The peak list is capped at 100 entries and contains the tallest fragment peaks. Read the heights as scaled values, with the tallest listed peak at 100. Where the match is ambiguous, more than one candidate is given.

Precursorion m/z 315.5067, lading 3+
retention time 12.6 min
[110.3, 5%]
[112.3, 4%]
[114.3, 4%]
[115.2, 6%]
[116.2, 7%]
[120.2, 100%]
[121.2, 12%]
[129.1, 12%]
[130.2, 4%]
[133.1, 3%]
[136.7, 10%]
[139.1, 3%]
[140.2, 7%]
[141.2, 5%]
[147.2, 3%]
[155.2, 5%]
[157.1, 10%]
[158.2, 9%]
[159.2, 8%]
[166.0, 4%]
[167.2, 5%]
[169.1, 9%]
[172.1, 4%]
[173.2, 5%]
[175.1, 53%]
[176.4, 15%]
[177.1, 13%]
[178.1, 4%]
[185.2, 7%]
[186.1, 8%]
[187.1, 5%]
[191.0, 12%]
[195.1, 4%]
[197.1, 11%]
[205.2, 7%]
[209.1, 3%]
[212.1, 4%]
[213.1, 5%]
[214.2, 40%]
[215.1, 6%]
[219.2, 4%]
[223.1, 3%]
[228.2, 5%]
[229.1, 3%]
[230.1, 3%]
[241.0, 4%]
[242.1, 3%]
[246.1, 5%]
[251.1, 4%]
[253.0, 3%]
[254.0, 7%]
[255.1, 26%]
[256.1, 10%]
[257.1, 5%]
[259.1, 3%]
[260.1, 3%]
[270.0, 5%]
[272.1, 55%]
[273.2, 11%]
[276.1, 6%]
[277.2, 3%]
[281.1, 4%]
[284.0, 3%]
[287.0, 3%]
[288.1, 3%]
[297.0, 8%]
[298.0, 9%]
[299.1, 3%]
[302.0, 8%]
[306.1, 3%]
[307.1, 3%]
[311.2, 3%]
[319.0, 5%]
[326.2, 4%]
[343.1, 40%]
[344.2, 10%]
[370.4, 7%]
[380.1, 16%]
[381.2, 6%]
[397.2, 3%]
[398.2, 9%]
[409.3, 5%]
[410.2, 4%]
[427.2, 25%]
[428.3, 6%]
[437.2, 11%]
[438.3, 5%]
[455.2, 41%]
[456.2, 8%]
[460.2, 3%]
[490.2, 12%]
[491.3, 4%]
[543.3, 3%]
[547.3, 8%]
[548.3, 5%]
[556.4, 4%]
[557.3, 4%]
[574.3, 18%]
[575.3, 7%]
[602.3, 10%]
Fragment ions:
120.2 imm. F
129.1 a1
136.7 y2++
157.1 y1-H2O
175.1 y1
186.1 a2
197.1 b2-NH3
214.2 b2
272.1 y2
311.2 b3
343.1 y3
398.2 b4
437.2 b5-H2O
455.2 b5
456.2 b5 isotope
490.2 y4
491.3 y4 isotope
547.3 y5
602.3 b6
Interpretation: RGPSGFAPR
Match confidence: very strong
Mods: none | Chemical formula: C41H65N15O11 | Monoisotopic mass: 943.4988 Da | Error: -0.6 ppm | Explained intensity: 47% | Measured neutral mass: 943.498 Da | Order taken from the database: R1-G2

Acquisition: The biological source of the sample is Methylorubrum extorquens PA1. Conditions of this sample: strain: PA1; material: bacterial cells. Proteins were digested with trypsin. MS2 spectra: HCD, acquired on Orbitrap Fusion. Fragment m/z values are accurate only to about 0.5.